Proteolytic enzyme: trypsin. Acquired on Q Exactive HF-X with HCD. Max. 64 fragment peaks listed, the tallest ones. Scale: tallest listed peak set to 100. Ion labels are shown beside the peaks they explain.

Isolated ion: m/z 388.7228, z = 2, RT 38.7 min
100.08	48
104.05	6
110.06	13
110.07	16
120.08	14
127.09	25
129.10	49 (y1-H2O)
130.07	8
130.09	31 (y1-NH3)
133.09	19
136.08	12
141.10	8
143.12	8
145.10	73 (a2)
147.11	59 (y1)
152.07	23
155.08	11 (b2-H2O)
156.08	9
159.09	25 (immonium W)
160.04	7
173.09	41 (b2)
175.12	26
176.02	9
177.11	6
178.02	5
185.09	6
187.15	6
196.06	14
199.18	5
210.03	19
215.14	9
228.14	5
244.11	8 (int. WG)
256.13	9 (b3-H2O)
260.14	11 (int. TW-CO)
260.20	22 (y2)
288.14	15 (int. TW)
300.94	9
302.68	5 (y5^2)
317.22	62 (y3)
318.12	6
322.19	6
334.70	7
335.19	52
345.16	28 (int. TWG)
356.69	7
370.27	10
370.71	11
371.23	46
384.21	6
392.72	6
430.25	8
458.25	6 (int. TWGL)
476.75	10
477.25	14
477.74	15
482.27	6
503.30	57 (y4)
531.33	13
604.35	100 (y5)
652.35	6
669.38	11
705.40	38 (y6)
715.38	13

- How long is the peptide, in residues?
  Length: 7 residues.

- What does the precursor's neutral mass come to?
  775.431 Da, obtained as 2 × (m/z − 1.00728).

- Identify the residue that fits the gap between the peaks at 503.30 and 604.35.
  The residue matching the gap of 101.05 is threonine (T), residue mass 101.05.

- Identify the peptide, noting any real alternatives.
  #1 ATTWGLK, 0.99